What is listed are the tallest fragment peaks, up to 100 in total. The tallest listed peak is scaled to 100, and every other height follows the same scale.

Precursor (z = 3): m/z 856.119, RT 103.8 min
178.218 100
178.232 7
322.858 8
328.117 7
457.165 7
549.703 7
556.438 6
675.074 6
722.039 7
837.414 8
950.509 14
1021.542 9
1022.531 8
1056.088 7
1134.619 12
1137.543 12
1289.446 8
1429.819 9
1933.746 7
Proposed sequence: DPDEPVLLEEPVVLALAEK[GG]YGR
Estimated probability: 0.90
Molecular formula: C115H184N28O38; Monoisotopic mass: 2565.3326 Da; Matched intensity: 32%; Taxon: Homo sapiens; Order not fixed by the main ion series: D1-D3, P5-E10, P11-V13, A17-R22
Identified fragments:
328.117	b3
457.165	b4
837.414	y6
950.509	y7
1021.542	y8
1134.619	y9
1137.543	b10
1429.819	y12

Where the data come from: Organism of origin: Homo sapiens. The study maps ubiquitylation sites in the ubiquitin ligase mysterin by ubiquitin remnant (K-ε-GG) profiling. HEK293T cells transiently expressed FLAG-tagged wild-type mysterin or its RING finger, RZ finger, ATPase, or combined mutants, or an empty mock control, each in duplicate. The sample: strain: HEK293T; material: cells; genotype: mysterin RING finger mutant (H4014N) overexpression; extract: K-ε-GG ubiquitin remnant peptide enrichment. Protein cleavage by trypsin. The mass spectrometer used was Orbitrap Fusion Lumos, with HCD as the fragmentation method.